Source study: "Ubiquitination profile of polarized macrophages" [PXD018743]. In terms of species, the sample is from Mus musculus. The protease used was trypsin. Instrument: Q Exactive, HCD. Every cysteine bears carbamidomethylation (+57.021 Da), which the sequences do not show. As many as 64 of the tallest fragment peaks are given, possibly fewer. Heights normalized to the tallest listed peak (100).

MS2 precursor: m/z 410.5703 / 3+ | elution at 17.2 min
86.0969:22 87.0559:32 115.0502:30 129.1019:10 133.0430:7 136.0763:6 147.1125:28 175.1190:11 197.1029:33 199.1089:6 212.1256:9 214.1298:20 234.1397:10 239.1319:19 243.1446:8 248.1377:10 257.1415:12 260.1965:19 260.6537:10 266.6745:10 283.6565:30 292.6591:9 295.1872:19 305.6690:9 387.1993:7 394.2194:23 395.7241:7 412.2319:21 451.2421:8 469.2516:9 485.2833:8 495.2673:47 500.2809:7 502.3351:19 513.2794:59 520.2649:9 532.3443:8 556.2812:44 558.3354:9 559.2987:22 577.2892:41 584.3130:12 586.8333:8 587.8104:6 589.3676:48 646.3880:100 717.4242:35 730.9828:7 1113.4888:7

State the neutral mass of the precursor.
By the relation M = (m/z − 1.00728) × 3, M is 1228.689 Da.

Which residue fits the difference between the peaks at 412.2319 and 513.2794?
Spacing 101.0475 -> threonine (T), residue mass 101.0477.

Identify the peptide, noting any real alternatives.
GRPTTAGSK[+114.0429]IK [very strong]

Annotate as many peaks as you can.
86.0969 imm(L/I); 129.1019 y1-H2O; 147.1125 y1; 197.1029 b2-NH3; 199.1089 int PT; 214.1298 b2; 248.1377 b5-H2O 2+; 257.1415 b5 2+; 260.1965 y2; 283.6565 b6-H2O 2+; 292.6591 b6 2+; 295.1872 y4 2+; 387.1993 int GSK[+114.0429]; 394.2194 b4-H2O; 412.2319 b4; 485.2833 a5; 495.2673 b5-H2O; 500.2809 y9-NH3 2+; 502.3351 y3; 513.2794 b5; 584.3130 b6; 586.8333 y10 2+; 589.3676 y4; 646.3880 y5; 717.4242 y6

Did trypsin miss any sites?
Missed cleavages: none.